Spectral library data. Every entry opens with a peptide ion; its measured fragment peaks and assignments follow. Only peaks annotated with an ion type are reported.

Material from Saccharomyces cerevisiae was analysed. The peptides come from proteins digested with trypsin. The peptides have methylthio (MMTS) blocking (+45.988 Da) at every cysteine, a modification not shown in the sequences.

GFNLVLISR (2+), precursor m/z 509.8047
120.081  80 "imm F"
158.093  4 "y1-NH3"
173.129  4 "int IS-CO"
175.120  21 "y1"
177.102  63 "a2"
178.107  7 "a2 isotope"
185.166  4 "int LV-CO"
200.140  17 "int NL-CO"
201.124  4 "int IS"
205.098  28 "b2"
213.161  5 "int LV"
228.135  10 "int NL"
245.124  9 "y2-NH3"
262.121  4 "int FN"
262.153  11 "y2"
319.141  35 "b3"
327.205  9 "int NLV"
358.211  5 "y3-NH3"
375.241  19 "y3"
404.232  7 "a4"
432.224  11 "b4"
471.298  4 "y4-NH3"
488.322  89 "y4"
587.391  100 "y5"
700.475  34 "y6"
797.487  11 "y7-NH3"
814.518  46 "y7"
Estimated probability: 99%